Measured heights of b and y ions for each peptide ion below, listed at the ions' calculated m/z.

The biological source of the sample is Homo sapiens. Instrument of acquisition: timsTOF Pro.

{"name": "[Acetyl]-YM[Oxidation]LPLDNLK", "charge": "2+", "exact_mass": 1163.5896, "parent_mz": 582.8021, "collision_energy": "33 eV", "mz": [602.351,563.253,812.488,791.364,905.407,676.337,374.240,489.267,1018.491,260.197], "y": [100,83,66,61,58,45,34,27,12,12], "ion": ["y5","b4","y7","b6","b7","b5","y3","y4","b8","y2"]}

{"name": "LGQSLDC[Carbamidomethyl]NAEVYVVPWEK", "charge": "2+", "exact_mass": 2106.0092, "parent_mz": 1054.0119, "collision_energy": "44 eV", "mz": [559.287,658.356,1088.468,462.235,1019.556,614.314,499.287,959.425,920.488,299.171,888.388,757.424,1449.668,1187.536,1148.599,1350.599,774.345,1548.736], "y": [100,57,39,32,32,26,21,21,20,19,18,15,14,13,11,11,3,3], "ion": ["y4","y5","b10","y3","y8","b6","b5","b9","y7","b3","b8","y6","b13","b11","y9","b12","b7","b14"]}

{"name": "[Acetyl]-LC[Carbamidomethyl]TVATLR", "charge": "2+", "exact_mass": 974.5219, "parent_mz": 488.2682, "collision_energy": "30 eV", "mz": [559.356,660.404,460.288,820.435,417.180,389.251], "y": [100,94,66,46,40,38], "ion": ["y5","y6","y4","y7","b3","y3"]}